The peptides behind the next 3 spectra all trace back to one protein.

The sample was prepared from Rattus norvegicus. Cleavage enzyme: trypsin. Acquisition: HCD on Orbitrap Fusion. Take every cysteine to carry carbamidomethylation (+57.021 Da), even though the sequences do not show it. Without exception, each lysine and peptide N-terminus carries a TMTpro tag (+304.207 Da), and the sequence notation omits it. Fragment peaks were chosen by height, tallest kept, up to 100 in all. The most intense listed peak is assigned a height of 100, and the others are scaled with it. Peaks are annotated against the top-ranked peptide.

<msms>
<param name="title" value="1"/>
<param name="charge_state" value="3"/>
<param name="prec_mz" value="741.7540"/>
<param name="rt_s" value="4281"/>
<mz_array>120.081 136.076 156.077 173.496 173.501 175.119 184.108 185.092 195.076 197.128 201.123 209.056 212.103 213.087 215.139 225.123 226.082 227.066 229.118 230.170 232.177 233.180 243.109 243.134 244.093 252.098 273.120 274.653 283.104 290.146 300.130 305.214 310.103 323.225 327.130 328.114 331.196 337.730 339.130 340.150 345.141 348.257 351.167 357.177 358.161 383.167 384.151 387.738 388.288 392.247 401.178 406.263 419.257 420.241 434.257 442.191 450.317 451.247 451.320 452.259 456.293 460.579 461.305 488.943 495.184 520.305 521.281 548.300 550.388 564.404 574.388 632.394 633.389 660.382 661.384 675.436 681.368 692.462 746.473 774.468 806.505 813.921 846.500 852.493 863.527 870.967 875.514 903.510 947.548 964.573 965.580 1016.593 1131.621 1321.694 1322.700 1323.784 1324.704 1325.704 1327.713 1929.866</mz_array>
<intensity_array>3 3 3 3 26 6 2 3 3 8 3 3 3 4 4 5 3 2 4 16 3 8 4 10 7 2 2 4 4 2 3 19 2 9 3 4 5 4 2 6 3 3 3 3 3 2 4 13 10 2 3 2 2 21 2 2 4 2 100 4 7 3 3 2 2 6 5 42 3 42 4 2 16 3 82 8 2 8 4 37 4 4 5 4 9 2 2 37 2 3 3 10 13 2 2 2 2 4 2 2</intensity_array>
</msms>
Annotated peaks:
201.12,internal-LD-CO
215.14,internal-IE-CO
225.12,internal-IE-H2O
229.12,internal-LD
243.11,internal-NQ
243.13,internal-IE
244.09,internal-DQ
273.12,internal-TGN
300.13,internal-GNQ
305.21,tag ion
327.13,internal-DQT-H2O
340.15,internal-ELD-H2O
345.14,internal-DQT
357.18,internal-LDQ
358.16,internal-ELD
392.25,a1
401.18,internal-QTGN
420.24,b1
451.32,y1
520.31,a2
548.30,b2
564.40,y2
633.39,a3
661.38,b3
675.44,y3-NH3
692.46,y3
746.47,a4
774.47,b4
806.51,y4
846.50,y5-NH3
863.53,y5
875.51,a5
903.51,b5
947.55,y6-NH3
964.57,y6
965.58,y6 M+1
1016.59,b6
1131.62,b7
Ranking:
1. DQIIELDQTGNQLK (99%)

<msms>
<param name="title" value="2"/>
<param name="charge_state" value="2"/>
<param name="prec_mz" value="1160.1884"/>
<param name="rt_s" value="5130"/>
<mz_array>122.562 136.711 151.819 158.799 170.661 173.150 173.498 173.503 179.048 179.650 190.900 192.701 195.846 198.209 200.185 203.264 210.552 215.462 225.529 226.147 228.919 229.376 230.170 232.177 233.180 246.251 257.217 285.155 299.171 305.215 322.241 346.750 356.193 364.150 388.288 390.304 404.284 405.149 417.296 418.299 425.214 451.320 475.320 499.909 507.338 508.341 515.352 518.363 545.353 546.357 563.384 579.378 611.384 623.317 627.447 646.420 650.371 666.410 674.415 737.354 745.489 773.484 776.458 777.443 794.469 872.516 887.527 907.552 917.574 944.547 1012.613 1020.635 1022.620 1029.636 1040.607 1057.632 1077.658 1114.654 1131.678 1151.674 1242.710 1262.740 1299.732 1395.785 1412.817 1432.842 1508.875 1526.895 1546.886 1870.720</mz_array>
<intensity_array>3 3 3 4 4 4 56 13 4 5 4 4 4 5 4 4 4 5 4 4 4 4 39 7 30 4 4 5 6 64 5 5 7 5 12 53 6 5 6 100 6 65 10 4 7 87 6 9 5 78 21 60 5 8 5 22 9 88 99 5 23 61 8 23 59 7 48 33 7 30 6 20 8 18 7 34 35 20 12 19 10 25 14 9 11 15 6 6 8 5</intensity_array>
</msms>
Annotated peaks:
285.16,internal-NGL
299.17,internal-LGQ
305.22,tag ion
356.19,internal-QQV
390.30,a1
418.30,b1
451.32,y1
508.34,y2
518.36,a2
546.36,b2
579.38,y3
646.42,a3
666.41,y4
674.42,b3
745.49,a4
773.48,b4
776.46,y5-H2O
777.44,y5-NH3
794.47,y5
887.53,b5
907.55,y6
944.55,b6
1020.64,y7
1029.64,a7
1040.61,b7-NH3
1057.63,b7
1077.66,y8
1114.65,b8
1151.67,parent-NH3++
1242.71,b9
1262.74,y10
1299.73,b10
1395.79,b11-NH3
1412.82,b11
1432.84,y12
1508.88,b12-NH3
1546.89,y13
Ranking:
1. LQQVNGLGQGLIQSAGK (99%)

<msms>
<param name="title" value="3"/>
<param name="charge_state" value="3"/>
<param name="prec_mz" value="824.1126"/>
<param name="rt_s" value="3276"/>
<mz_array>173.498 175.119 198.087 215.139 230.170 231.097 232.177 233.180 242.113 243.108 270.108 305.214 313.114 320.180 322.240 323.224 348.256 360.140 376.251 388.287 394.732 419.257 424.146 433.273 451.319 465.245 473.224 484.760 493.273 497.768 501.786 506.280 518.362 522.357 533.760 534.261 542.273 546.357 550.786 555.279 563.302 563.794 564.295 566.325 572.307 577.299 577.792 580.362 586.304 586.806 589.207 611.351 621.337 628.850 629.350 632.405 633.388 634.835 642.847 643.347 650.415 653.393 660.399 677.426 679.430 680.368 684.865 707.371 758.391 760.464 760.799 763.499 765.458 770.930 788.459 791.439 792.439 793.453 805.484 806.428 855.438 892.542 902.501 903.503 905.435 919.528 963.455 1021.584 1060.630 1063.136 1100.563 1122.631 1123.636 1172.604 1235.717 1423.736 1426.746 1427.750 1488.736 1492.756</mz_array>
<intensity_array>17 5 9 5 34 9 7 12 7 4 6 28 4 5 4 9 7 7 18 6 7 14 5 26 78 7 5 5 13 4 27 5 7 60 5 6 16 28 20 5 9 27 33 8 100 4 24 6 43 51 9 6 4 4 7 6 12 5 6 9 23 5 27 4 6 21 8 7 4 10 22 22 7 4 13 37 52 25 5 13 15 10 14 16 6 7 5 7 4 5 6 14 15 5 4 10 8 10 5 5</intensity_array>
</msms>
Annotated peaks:
305.21,tag ion
348.26,a1
360.14,internal-TEE
376.25,b1
433.27,b2
451.32,y1
473.22,internal-ITEE
518.36,a3
522.36,y2
546.36,b3
632.41,y3-H2O
633.39,y3-NH3
650.42,y3
660.40,b4
760.46,a5
763.50,y4
788.46,b5
892.54,y5
902.50,b6
1021.58,y6
1100.56,b8-CH4SO
1122.63,y7
1123.64,y7 M+1
1235.72,y8
Ranking:
1. AGLNQNM(ox)DAITEELQAK (90%)

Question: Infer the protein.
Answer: Microtubule-actin cross-linking factor 1 (Macf1, D3ZHV2).